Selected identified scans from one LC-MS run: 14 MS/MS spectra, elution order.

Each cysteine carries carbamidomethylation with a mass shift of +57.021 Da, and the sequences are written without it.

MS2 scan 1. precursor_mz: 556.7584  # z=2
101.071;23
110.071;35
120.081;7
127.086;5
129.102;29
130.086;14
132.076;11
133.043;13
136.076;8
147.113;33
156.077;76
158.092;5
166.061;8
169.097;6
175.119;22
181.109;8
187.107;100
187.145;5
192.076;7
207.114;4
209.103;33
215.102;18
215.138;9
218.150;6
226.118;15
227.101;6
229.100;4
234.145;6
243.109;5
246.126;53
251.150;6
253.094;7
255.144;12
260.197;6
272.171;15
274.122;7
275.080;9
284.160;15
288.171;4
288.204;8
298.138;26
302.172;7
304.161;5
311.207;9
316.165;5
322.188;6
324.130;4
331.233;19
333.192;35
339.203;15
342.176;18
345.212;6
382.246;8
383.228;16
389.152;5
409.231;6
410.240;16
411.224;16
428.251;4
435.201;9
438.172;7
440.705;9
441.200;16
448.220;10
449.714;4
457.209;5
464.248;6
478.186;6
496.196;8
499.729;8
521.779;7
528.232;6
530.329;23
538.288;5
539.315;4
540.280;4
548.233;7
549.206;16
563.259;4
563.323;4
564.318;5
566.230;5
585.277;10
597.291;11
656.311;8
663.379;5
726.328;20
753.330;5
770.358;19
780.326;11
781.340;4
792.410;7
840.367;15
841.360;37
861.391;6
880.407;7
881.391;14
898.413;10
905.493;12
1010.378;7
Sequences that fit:
1. DVQNAHDWK [firm, 99%]
Elemental formula: C48H69N15O16; Calculated mass: 1111.5047 Da; Order taken from the database: D1-V2
Fragment ions: [(101.071, "imm. Q"), (110.071, "imm. H"), (129.102, "y1-H2O"), (130.086, "y1-NH3"), (147.113, "y1"), (187.107, "a2"), (215.102, "b2"), (316.165, "y2-NH3"), (324.130, "internal-AHD"), (333.192, "y2"), (342.176, "internal-VQN"), (438.172, "internal-NAHD"), (440.705, "y7-H2O(2+)"), (441.200, "y7-NH3(2+)"), (448.220, "y3"), (449.714, "y7(2+)"), (457.209, "b4"), (528.232, "b5"), (585.277, "y4"), (656.311, "y5"), (753.330, "y6-NH3"), (770.358, "y6"), (780.326, "b7"), (880.407, "y7-H2O"), (881.391, "y7-NH3"), (898.413, "y7")]
Probable co-eluting peptide: NCNYQMER, charge 2, m/z 557.72; its peaks: y1 175.119, b2 275.080, y2 304.161, y3 435.201, y4 563.259, y5 726.328, y6 840.367

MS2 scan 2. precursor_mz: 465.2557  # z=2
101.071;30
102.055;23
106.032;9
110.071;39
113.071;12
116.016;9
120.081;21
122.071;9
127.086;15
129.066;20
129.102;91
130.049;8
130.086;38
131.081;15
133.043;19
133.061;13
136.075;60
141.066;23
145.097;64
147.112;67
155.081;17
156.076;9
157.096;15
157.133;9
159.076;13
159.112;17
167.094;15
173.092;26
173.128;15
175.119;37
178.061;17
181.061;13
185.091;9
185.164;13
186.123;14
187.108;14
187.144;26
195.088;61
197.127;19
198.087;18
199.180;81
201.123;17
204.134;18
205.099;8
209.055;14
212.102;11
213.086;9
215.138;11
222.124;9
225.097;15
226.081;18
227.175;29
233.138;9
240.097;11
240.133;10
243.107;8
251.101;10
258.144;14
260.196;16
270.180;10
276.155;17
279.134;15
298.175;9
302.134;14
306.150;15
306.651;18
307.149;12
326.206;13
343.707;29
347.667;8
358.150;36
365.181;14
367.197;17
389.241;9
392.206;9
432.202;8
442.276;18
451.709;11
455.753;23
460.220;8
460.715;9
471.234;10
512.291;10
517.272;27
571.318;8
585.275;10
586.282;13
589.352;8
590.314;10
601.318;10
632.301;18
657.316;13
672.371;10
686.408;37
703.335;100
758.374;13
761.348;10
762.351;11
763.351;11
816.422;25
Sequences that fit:
1. ILADVNER [firm, 98%]
Elemental formula: C39H68N12O14; Calculated mass: 928.4978 Da; Order taken from the database: V5-E7
Fragment ions: [(102.055, "imm. E"), (175.119, "y1"), (199.180, "a2"), (227.175, "b2"), (517.272, "y4"), (632.301, "y5"), (703.335, "y6"), (816.422, "y7")]

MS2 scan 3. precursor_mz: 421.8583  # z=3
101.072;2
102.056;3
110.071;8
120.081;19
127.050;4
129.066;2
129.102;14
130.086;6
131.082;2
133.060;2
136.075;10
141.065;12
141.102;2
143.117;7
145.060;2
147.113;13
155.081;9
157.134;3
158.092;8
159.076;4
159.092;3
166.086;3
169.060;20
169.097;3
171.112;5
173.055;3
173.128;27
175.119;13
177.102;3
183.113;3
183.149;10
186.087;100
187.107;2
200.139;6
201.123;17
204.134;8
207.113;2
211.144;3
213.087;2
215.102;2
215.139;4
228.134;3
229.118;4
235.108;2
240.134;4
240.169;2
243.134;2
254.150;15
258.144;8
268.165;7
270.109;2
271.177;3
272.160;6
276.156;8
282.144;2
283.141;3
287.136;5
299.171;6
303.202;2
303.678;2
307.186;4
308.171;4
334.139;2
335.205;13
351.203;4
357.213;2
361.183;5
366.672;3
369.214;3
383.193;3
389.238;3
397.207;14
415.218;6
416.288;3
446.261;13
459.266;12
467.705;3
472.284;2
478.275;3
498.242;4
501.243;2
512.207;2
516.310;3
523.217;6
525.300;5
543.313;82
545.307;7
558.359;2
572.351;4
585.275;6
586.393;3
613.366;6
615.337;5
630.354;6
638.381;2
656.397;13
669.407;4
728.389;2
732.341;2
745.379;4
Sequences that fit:
1. SLESDFSHGER [firm, 99%]
Elemental formula: C52H78N16O21; Calculated mass: 1262.5527 Da; Order taken from the database: S1-L2, S4-D5, G9-E10
Fragment ions: [(102.056, "imm. E"), (110.071, "imm. H"), (120.081, "imm. F"), (158.092, "y1-NH3"), (173.128, "a2"), (175.119, "y1"), (183.113, "b2-H2O"), (201.123, "b2"), (287.136, "y2-NH3"), (361.183, "y3"), (366.672, "y6(2+)"), (467.705, "y8(2+)"), (498.242, "y4"), (523.217, "y9-H2O(2+)"), (585.275, "y5"), (732.341, "y6")]

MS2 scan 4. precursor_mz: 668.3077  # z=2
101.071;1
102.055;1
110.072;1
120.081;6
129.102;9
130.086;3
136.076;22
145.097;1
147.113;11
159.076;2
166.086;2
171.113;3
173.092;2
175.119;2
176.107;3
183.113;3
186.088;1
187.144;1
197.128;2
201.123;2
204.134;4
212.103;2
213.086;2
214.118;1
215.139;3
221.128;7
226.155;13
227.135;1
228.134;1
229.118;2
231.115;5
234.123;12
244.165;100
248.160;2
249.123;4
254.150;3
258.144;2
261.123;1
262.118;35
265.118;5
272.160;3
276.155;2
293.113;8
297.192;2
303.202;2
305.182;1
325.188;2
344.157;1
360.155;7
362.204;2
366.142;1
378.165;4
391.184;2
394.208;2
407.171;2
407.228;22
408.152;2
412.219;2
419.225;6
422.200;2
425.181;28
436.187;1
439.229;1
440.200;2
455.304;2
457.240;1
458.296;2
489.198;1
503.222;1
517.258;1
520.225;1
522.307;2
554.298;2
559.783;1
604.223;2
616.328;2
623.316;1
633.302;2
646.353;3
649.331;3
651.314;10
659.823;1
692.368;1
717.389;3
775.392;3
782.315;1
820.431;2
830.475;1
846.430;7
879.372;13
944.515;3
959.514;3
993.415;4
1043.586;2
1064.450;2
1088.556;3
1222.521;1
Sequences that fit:
1. LGTANPDFEDEK [firm, 99%]
Elemental formula: C57H86N14O23; Calculated mass: 1334.5990 Da; Order taken from the database: D7-F8
Fragment ions: [(102.055, "imm. E"), (120.081, "imm. F"), (129.102, "y1-H2O"), (130.086, "y1-NH3"), (147.113, "y1"), (171.113, "b2"), (244.165, "a3"), (254.150, "b3-H2O"), (258.144, "y2-H2O"), (272.160, "b3"), (276.155, "y2"), (325.188, "b4-H2O"), (344.157, "internal-GTAN"), (360.155, "internal-PDF"), (391.184, "y3"), (439.229, "b5-H2O"), (457.240, "b5"), (489.198, "internal-PDFE"), (520.225, "y4"), (554.298, "b6"), (604.223, "internal-PDFED"), (651.314, "b7-H2O"), (782.315, "y6"), (879.372, "y7"), (993.415, "y8"), (1064.450, "y9"), (1222.521, "y11")]

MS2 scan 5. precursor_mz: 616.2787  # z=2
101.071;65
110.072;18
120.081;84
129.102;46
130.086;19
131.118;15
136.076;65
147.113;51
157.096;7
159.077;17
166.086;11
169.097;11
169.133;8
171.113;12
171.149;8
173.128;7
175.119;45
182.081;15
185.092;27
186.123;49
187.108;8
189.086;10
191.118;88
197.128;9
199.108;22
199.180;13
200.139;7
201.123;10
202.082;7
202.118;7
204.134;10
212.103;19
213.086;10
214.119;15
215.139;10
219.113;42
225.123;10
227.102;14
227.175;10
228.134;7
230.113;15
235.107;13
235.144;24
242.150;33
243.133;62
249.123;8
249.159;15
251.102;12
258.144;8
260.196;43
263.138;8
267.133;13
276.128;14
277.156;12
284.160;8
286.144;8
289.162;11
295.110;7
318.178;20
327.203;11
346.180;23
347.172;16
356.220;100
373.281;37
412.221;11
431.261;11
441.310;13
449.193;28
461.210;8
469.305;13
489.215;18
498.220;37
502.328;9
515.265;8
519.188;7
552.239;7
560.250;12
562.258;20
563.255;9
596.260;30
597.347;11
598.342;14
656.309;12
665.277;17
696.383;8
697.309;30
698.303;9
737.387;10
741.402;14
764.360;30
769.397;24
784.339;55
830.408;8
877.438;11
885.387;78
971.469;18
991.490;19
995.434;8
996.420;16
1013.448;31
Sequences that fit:
1. AFQTSTFCNR [firm, 99%]
Elemental formula: C52H78N16O17S; Calculated mass: 1230.5452 Da; Order taken from the database: A1-F2
Fragment ions: [(101.071, "imm. Q"), (120.081, "imm. F"), (175.119, "y1"), (191.118, "a2"), (219.113, "b2"), (289.162, "y2"), (347.172, "b3"), (449.193, "y3"), (498.220, "y8-H2O(2+)"), (596.260, "y4"), (697.309, "y5"), (784.339, "y6"), (885.387, "y7"), (995.434, "y8-H2O"), (996.420, "y8-NH3"), (1013.448, "y8")]

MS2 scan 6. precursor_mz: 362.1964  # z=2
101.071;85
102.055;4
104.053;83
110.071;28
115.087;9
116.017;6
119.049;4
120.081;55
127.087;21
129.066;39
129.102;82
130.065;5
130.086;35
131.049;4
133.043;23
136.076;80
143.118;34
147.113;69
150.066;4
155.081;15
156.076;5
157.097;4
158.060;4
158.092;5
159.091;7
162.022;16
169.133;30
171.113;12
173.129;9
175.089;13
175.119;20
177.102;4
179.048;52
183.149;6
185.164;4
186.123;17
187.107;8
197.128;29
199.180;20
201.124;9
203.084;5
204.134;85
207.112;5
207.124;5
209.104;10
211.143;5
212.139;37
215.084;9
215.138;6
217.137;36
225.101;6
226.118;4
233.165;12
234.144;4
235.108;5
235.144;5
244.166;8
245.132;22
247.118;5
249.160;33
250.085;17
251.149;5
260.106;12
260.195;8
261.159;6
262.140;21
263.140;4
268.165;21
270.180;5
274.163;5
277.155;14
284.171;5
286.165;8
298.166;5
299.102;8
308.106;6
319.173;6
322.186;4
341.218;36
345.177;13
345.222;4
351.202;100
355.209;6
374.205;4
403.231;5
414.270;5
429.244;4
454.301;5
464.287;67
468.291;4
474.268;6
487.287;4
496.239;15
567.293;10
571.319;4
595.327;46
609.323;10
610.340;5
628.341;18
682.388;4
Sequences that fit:
1. GAMLFGK [good, 95%]
Elemental formula: C33H54N8O8S; Calculated mass: 722.3785 Da; Order taken from the database: G1-A2
Fragment ions: [(101.071, "a2"), (104.053, "imm. M"), (120.081, "imm. F"), (129.066, "b2"), (129.102, "y1-H2O"), (130.086, "y1-NH3"), (147.113, "y1"), (186.123, "y2-H2O"), (187.107, "y2-NH3"), (204.134, "y2"), (260.106, "b3"), (298.166, "y5(2+)"), (351.202, "y3"), (464.287, "y4"), (595.327, "y5")]

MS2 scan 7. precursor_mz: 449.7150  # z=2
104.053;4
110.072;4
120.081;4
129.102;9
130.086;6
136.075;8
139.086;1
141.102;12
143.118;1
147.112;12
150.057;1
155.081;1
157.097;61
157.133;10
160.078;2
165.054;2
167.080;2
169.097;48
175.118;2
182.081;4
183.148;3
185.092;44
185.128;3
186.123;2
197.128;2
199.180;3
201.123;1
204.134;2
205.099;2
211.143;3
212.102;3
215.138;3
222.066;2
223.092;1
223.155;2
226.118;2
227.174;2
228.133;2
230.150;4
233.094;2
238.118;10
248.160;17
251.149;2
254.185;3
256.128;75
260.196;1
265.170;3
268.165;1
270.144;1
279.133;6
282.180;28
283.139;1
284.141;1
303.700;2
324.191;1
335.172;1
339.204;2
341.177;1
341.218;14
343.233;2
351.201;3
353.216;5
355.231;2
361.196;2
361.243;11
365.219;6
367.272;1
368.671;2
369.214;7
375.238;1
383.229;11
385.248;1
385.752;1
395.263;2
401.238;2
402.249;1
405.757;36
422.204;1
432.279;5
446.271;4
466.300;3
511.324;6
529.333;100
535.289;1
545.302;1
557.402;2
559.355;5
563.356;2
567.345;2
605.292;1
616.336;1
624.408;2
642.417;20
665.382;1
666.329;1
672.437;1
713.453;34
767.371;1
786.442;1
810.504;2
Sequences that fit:
1. MTMLSMGK [good, 90%]
Elemental formula: C36H67N9O11S3; Calculated mass: 897.4122 Da; Order taken from the database: none
Fragment ions: [(104.053, "imm. M"), (129.102, "y1-H2O"), (130.086, "y1-NH3"), (147.112, "y1"), (186.123, "y2-H2O"), (204.134, "y2"), (205.099, "a2"), (233.094, "b2"), (335.172, "y3"), (422.204, "y4"), (535.289, "y5"), (666.329, "y6"), (767.371, "y7")]
Probable co-eluting peptide: SPAIPALTK, charge 2, m/z 449.27; its peaks: b2 185.092, y2 248.160, b3 256.128, y3 361.243, b4 369.214, y4 432.279, y5 529.333, y6 642.417, y7 713.453, y8 810.504

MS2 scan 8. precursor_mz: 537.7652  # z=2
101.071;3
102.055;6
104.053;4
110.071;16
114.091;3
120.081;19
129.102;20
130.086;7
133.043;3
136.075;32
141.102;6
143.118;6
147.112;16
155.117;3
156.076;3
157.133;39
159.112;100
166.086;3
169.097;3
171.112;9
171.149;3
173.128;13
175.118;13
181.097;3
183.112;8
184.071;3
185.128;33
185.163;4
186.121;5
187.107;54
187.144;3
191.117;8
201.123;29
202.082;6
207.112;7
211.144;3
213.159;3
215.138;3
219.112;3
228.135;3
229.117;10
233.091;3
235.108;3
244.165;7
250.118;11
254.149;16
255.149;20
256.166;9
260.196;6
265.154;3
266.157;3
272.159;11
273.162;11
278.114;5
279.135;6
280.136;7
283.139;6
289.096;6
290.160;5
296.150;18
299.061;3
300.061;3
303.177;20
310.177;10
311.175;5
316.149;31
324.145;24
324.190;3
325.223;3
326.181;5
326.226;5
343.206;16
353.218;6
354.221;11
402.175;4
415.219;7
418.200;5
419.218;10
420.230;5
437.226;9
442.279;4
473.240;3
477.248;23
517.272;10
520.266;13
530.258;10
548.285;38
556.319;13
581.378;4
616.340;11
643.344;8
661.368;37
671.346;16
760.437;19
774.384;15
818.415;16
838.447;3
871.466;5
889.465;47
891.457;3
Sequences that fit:
1. GGSVMLGYYK [good, 90%]
Elemental formula: C49H75N11O14S; Calculated mass: 1073.5216 Da; Order taken from the database: G1-S3
Fragment ions: [(104.053, "imm. M"), (129.102, "y1-H2O"), (130.086, "y1-NH3"), (136.075, "imm. Y"), (147.112, "y1"), (184.071, "b3-H2O"), (202.082, "b3"), (283.139, "b4-H2O"), (310.177, "y2"), (437.226, "y7(2+)"), (473.240, "y3"), (530.258, "y4"), (643.344, "y5"), (774.384, "y6")]
Probable co-eluting peptide: SVEVIAGCLK, charge 2, m/z 538.29; its peaks: b2 187.107, y2 260.196, b3 316.149, b4 415.219, y3 420.230, y4 477.248, y5 548.285, y6 661.368, y7 760.437

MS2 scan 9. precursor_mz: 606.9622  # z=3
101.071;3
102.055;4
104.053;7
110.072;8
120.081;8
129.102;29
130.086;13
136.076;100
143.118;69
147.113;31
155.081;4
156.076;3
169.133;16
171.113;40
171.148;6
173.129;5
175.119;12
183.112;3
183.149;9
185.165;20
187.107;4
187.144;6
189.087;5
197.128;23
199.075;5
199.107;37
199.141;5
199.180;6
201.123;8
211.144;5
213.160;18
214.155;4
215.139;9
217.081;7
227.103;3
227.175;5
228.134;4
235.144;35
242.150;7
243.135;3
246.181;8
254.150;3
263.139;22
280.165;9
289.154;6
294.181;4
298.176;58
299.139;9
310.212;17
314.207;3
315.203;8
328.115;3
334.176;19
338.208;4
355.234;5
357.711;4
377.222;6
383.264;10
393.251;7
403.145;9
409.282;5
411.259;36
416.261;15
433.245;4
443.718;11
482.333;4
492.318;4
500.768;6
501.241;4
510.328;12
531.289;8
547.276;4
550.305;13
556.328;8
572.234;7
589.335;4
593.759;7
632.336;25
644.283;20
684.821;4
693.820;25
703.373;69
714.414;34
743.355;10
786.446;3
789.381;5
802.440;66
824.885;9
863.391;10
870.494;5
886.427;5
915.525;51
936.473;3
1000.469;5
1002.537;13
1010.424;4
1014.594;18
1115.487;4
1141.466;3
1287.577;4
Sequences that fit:
1. GIYVVTADHGNAEDMVK [firm, 99%]
Elemental formula: C78H123N21O27S; Calculated mass: 1817.8618 Da; Order taken from the database: G1-I2, D8-H9, G10-D14
Fragment ions: [(102.055, "imm. E"), (104.053, "imm. M"), (110.072, "imm. H"), (129.102, "y1-H2O"), (130.086, "y1-NH3"), (136.076, "imm. Y"), (143.118, "a2"), (147.113, "y1"), (171.113, "b2"), (246.181, "y2"), (334.176, "b3"), (377.222, "y3"), (433.245, "b4"), (593.759, "y11(2+)"), (644.283, "y12(2+)"), (693.820, "y13(2+)"), (743.355, "y14(2+)"), (824.885, "y15(2+)"), (863.391, "y8"), (1115.487, "y10")]
Probable co-eluting peptide: TPVLVATDVAAR, charge 2, m/z 606.85; its peaks: y1 175.119, b2 199.107, b3 298.176, b4 411.259, y4 416.261, b5 510.328, y5 531.289, y6 632.336, y7 703.373, y8 802.440, y9 915.525, y10 1014.594

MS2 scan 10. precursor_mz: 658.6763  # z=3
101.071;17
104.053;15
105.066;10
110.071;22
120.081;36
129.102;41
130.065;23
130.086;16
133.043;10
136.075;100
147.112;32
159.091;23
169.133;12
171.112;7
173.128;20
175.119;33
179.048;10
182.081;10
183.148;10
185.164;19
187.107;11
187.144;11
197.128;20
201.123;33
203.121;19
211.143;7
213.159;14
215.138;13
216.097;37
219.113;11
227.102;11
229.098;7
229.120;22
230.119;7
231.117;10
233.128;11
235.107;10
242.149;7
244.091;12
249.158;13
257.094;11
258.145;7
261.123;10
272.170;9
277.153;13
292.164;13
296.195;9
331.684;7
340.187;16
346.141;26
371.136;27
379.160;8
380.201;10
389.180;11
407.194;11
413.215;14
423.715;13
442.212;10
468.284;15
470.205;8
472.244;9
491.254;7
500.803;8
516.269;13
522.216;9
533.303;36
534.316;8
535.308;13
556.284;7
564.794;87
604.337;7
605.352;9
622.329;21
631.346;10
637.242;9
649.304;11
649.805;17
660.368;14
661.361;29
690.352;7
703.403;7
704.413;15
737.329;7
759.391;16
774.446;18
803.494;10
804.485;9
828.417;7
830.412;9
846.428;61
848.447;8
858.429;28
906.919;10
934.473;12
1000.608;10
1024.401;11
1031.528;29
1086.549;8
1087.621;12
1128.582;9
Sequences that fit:
1. SQYKPELPPCLQGTTVR [firm, 99%]
Elemental formula: C86H140N24O27S; Calculated mass: 1973.0040 Da; Order taken from the database: S1-Q2, K4-L7, G13-V16
Fragment ions: [(101.071, "imm. Q"), (133.043, "imm. C(cam)"), (136.075, "imm. Y"), (175.119, "y1"), (216.097, "b2"), (340.187, "internal-PEL"), (379.160, "b3"), (472.244, "b8(2+)"), (516.269, "y9(2+)"), (533.303, "y5"), (556.284, "y10-NH3(2+)"), (564.794, "y10(2+)"), (661.361, "y6"), (774.446, "y7"), (828.417, "b7-H2O"), (846.428, "b7"), (934.473, "y8"), (1031.528, "y9"), (1128.582, "y10")]

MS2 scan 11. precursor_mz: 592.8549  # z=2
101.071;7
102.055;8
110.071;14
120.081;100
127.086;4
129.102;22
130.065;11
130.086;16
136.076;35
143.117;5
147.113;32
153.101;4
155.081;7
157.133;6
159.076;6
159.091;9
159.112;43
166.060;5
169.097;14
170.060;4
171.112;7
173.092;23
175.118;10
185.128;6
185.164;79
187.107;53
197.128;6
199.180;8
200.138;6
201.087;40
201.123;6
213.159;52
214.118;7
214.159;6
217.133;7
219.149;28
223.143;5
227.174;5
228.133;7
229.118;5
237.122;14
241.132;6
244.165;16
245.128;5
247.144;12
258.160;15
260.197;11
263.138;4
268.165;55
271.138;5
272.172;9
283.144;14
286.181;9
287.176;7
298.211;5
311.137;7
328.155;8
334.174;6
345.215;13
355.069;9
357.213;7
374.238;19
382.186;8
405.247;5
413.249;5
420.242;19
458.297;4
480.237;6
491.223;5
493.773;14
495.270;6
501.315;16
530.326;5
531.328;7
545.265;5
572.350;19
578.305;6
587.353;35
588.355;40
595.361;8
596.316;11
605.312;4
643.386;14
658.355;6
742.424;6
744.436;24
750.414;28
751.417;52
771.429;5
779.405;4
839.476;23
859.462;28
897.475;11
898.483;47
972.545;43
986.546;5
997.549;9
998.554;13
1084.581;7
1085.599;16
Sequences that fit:
1. VIIDTAAGVLGR [firm, 99%]
Elemental formula: C52H93N15O16; Calculated mass: 1183.6925 Da; Order taken from the database: V1-I2, G8-G11
Fragment ions: [(175.118, "y1"), (185.164, "a2"), (213.159, "b2"), (501.315, "y5"), (572.350, "y6"), (643.386, "y7"), (744.436, "y8"), (859.462, "y9"), (972.545, "y10")]
Probable co-eluting peptide: VSVFYGGVNIK, charge 2, m/z 591.83; its peaks: y1 147.113, b2 187.107, y2 260.197, y3 374.238, y5 530.326, y6 587.353, y7 750.414, y8 897.475

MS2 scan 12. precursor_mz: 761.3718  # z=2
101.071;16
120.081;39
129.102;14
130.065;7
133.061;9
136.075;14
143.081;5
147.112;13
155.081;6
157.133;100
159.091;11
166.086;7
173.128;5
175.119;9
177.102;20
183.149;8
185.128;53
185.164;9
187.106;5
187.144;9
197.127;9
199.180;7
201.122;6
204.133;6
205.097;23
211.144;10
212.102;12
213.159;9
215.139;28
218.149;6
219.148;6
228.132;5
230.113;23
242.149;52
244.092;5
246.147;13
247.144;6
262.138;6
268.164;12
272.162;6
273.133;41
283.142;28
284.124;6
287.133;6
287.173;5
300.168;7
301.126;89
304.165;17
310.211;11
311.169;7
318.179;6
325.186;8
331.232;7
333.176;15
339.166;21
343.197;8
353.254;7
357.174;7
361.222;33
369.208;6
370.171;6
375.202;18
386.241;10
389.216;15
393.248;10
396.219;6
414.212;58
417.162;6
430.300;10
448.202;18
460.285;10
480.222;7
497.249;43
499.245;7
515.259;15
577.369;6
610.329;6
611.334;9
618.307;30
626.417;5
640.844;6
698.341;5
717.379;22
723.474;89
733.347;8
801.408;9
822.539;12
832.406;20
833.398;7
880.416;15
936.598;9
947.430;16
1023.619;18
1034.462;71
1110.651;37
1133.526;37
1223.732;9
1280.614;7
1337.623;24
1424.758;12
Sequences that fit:
1. AIGFVSDDVGLDADK [firm, 99%]
Elemental formula: C66H104N16O25; Calculated mass: 1520.7359 Da; Order taken from the database: A1-I2, G10-L11
Fragment ions: [(120.081, "imm. F"), (129.102, "y1-H2O"), (147.112, "y1"), (157.133, "a2"), (185.128, "b2"), (242.149, "b3"), (262.138, "y2"), (304.165, "internal-GFV"), (318.179, "internal-IGF"), (333.176, "y3"), (357.174, "internal-GLDA"), (361.222, "a4"), (389.216, "b4"), (417.162, "internal-VSDD"), (448.202, "y4"), (618.307, "y6"), (717.379, "y7"), (832.406, "y8"), (947.430, "y9"), (1034.462, "y10"), (1133.526, "y11"), (1280.614, "y12"), (1337.623, "y13")]

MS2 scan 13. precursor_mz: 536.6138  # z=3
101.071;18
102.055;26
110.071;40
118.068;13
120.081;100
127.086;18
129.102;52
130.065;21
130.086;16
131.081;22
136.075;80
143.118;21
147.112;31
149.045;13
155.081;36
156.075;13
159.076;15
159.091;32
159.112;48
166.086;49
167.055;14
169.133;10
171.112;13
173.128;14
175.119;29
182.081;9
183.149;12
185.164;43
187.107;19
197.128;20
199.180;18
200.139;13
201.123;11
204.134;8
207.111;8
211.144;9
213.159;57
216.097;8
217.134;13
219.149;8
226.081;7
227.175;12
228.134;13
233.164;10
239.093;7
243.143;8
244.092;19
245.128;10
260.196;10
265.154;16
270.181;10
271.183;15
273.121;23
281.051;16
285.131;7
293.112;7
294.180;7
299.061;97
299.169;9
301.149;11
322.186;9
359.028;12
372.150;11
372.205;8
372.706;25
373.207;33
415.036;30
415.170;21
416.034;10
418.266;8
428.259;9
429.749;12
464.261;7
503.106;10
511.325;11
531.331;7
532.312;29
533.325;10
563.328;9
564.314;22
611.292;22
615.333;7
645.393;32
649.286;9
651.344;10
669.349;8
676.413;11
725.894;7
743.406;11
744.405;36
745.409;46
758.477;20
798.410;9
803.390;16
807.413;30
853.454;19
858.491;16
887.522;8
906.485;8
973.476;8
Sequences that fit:
1. SVNEQYEILNSAIK [firm, 99%]
Elemental formula: C70H114N18O25; Calculated mass: 1606.8203 Da; Order taken from the database: S1-V2, E4-Y6, S11-A12
Fragment ions: [(101.071, "imm. Q"), (102.055, "imm. E"), (129.102, "y1-H2O"), (130.086, "y1-NH3"), (136.075, "imm. Y"), (147.112, "y1"), (159.112, "a2"), (187.107, "b2"), (201.123, "y4-NH3(2+)"), (260.196, "y2"), (301.149, "b3"), (418.266, "y4"), (532.312, "y5"), (645.393, "y6"), (758.477, "y7"), (887.522, "y8")]

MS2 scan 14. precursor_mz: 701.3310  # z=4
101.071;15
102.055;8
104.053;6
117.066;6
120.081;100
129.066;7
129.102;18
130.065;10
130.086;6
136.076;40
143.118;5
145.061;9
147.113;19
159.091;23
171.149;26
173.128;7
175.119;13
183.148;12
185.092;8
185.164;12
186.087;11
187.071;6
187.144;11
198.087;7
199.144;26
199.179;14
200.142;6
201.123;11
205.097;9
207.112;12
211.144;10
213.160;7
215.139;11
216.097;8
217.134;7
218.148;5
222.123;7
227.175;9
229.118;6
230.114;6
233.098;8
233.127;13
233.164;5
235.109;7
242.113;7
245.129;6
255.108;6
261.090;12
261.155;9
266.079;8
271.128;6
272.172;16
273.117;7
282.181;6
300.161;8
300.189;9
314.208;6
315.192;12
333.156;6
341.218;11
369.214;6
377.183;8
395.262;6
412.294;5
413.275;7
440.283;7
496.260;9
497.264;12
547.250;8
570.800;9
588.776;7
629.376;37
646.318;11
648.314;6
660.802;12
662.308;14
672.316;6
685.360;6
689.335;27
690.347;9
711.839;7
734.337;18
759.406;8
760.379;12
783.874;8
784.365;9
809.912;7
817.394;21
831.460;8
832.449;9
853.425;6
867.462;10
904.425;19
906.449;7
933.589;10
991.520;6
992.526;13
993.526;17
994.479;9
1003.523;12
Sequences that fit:
1. SGPYGQTFRPDNFVFGQSGAGNNWAK [good, 90%]
Elemental formula: C126H176N36O38; Calculated mass: 2801.2946 Da; Order taken from the database: S1-G2, Y4-R9, P10-N12, F15-Q17, G21-W24
Fragment ions: [(101.071, "imm. Q"), (117.066, "a2"), (120.081, "imm. F"), (129.102, "y1-H2O"), (130.086, "y1-NH3"), (136.076, "imm. Y"), (145.061, "b2"), (147.113, "y1"), (159.091, "imm. W"), (186.087, "internal-GAG"), (198.087, "internal-SGA-H2O"), (201.123, "y2-NH3"), (216.097, "internal-SGA"), (218.148, "y2"), (242.113, "b3"), (255.108, "internal-GQS-H2O"), (273.117, "internal-GQS"), (333.156, "internal-FGQ"), (377.183, "internal-QTF"), (547.250, "internal-PYGQT"), (660.802, "b12(2+)"), (672.316, "y6-NH3"), (689.335, "y6"), (734.337, "b13(2+)"), (760.379, "y7"), (783.874, "b14(2+)"), (817.394, "y8"), (904.425, "y9"), (994.479, "b9")]

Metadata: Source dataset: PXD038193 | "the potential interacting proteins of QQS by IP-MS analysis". Sample from Arabidopsis thaliana. Experimental condition: material: anthers; time: flower stage 12-15; genotype: QQS overexpression (35S:QQS-Flag); extract: anti-FLAG immunoprecipitation. Peptides were produced with trypsin as the protease. Fragment spectra were generated by HCD and measured on LTQ.